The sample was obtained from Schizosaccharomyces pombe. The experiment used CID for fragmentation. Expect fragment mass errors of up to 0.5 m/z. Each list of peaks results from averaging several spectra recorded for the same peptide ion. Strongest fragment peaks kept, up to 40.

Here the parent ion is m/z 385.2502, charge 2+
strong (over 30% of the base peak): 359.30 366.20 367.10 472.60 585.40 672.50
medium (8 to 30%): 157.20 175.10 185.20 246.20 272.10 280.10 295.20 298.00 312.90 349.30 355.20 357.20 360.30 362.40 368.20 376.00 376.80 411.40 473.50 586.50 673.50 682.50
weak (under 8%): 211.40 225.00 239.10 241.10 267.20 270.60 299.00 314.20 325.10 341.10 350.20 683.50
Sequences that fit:
1. PSLLLAR (confidence 99%)
Mods: none
Elemental formula: C35H64N10O9
Calculated mass: 768.4858 Da
Fragment assignments:
157.20 a2 or y1-H2O
175.10 y1
185.20 b2
246.20 y2
280.10 b3-H2O
298.00 b3
359.30 y3
360.30 y3 isotope
411.40 b4
472.60 y4
473.50 y4 isotope
585.40 y5
586.50 y5 isotope
672.50 y6
673.50 y6 isotope